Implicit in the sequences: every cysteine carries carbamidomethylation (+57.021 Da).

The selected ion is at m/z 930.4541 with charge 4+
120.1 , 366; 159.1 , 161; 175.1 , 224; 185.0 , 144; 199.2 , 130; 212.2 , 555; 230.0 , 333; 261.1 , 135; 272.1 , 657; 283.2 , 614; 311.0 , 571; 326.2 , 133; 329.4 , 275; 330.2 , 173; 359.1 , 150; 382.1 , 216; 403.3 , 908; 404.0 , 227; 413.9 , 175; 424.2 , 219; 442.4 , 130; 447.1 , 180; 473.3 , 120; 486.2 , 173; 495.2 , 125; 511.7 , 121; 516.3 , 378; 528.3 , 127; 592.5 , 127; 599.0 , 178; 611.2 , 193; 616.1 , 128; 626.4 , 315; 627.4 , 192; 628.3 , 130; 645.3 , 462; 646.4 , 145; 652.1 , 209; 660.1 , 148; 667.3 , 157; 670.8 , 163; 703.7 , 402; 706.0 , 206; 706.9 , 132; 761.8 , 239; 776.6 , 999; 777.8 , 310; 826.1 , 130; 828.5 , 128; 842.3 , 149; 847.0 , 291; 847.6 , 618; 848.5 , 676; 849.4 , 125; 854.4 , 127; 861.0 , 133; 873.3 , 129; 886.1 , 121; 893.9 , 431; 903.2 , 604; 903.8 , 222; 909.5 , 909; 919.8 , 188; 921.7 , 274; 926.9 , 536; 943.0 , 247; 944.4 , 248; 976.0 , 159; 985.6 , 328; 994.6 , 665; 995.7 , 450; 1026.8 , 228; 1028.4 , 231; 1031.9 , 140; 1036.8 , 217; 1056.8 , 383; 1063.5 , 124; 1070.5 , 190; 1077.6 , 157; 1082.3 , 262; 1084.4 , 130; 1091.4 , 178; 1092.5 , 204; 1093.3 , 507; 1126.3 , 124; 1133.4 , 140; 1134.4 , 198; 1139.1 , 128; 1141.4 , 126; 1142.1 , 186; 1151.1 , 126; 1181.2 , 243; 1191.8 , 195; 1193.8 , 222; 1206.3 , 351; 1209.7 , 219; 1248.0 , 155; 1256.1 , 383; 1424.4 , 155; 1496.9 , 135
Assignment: GATVIAIMDPYGHEDELKAAAEAGVNTFAMELMPR 0.99
Modified residues: none
Molecular formula: C162H256N42O52S3
Explained intensity: 38%
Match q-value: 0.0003
Assigned peaks: 776.6 y6, 909.5 b27(3+), 403.3 y3, 994.6 y8, 272.1 y2, 847.6 y7, 212.2 b3-18, 1093.3 y30(3+), 645.3 y5, 995.7 y8+i, 516.3 y4, 120.1 imm(F), 1206.3 b24(2+), 230.0 b3, 626.4 b7, 175.1 y1, 1209.7 y10, 424.2 b5-18 or y7(2+), 1142.1 b22(2+), 1077.6 b21(2+) or y9-18, 1424.4 y26(2+), 646.4 y5+i, 442.4 b5, 854.4 b9-18 or y16(2+)

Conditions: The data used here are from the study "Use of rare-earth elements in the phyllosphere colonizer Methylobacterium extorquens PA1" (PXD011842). Source species: Methylorubrum extorquens PA1. The sample: strain: PA1; material: bacterial cells. Digestion: trypsin. Spectra from Orbitrap Fusion, fragmentation method HCD. Fragment tolerance: 0.5 m/z.